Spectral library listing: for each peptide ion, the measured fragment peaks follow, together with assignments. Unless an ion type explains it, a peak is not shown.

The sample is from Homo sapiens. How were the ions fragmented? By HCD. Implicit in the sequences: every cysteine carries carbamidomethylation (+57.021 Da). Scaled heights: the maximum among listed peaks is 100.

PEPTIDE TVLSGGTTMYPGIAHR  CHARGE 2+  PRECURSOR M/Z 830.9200
{136.0755, 10} [imm(Y)]
{173.1283, 80} [a2]
{175.1176, 4} [y1]
{183.1118, 4} [b2-H2O]
{185.1272, 5} [int IA]
{201.1231, 100} [b2]
{216.0966, 4} [int GGT]
{314.2066, 15} [b3]
{401.2397, 5} [b4]
{497.2756, 5} [b6-H2O]
{621.7914, 4} [y12-H2O++]
{665.3110, 6} [y13-H2O++]
{674.3130, 5} [y13++]
{699.3705, 5} [b8-H2O]
{721.8519, 7} [y14-H2O++]
{730.8568, 8} [y14++]
{821.9267, 6} [parent-H2O++]
{944.4584, 15} [y8]
{1045.5043, 19} [y9]
{1146.5538, 9} [y10]
{1203.5710, 12} [y11]
{1260.5968, 23} [y12]
{1329.6194, 5} [y13-H2O]
{1330.6042, 4} [y13-NH3]
{1347.6266, 33} [y13]
{1460.7107, 13} [y14]
Chance of being right: 0.99

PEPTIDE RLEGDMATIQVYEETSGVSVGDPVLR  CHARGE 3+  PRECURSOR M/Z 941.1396
{136.0757, 16} [imm(Y)]
{175.1193, 12} [y1]
{200.1397, 3} [int QV-CO]
{213.0876, 3} [int DP]
{228.1347, 5} [int QV]
{242.1496, 7} [int IQ]
{259.0935, 4} [int EE]
{265.1187, 4} [int YE-CO]
{271.1766, 3} [y2-NH3]
{288.2035, 5} [y2]
{293.1133, 12} [int YE]
{343.1982, 3} [int TIQ]
{399.2371, 4} [b3]
{422.1549, 6} [int YEE]
{428.7018, 6} [b8-H2O++]
{437.7075, 5} [b8++]
{467.2969, 5} [y4-NH3]
{484.3243, 100} [y4]
{485.2448, 13} [b9-H2O++]
{494.2505, 4} [b9++]
{520.2422, 3} [int QVYE]
{549.2764, 3} [b10-H2O++]
{558.2801, 13} [b10++]
{571.2839, 8} [b5]
{599.3505, 7} [y5]
{607.8123, 10} [b11++]
{656.3727, 25} [y6]
{702.3248, 5} [b6]
{755.4402, 10} [y7]
{773.3630, 11} [b7]
{842.4741, 40} [y8]
{856.3975, 16} [b8-H2O]
{874.4102, 23} [b8]
{959.4965, 8} [a9]
{987.4927, 22} [b9]
{998.5641, 26} [y10]
{1085.5957, 16} [y11]
{1115.5514, 28} [b10]
{1186.6344, 20} [y12]
{1214.6201, 28} [b11]
{1315.6843, 5} [y13]
{1377.6803, 9} [b12]
{1444.7319, 5} [y14]
{1506.7242, 7} [b13]
{1607.7839, 7} [y15]
{1635.7739, 5} [b14]
Chance of being right: 0.99

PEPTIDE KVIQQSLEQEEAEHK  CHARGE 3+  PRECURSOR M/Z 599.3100
{110.0713, 17} [imm(H)]
{129.1022, 100} [y1-H2O]
{130.0863, 11} [y1-NH3]
{147.1127, 16} [y1]
{242.1494, 12} [int IQ]
{257.1232, 15} [int QQ]
{266.1614, 20} [y2-H2O]
{284.1714, 74} [y2]
{299.1909, 12} [b5++]
{333.6999, 52} [b6-H2O++]
{341.2546, 17} [b3]
{342.7061, 45} [b6++]
{390.2379, 11} [b7-H2O++]
{395.2014, 12} [y3-H2O]
{413.2151, 17} [y3]
{427.1914, 14} [y7-NH3++]
{469.3155, 20} [b4]
{484.2496, 48} [y4]
{491.2162, 16} [y8-H2O++]
{597.3745, 22} [b5]
{613.2923, 54} [y5]
{655.7927, 18} [y11-NH3++]
{666.3926, 50} [b6-H2O]
{667.3793, 18} [b6-NH3]
{684.4029, 76} [b6]
{719.8282, 20} [y12-NH3++]
{724.3197, 13} [y6-H2O]
{742.3356, 79} [y6]
{784.8860, 15} [y13++]
{797.4871, 64} [b7]
{853.3774, 73} [y7-NH3]
{870.3972, 62} [y7]
{926.5253, 41} [b8]
{981.4371, 35} [y8-H2O]
{982.4171, 11} [y8-NH3]
{999.4439, 59} [y8]
Chance of being right: 0.99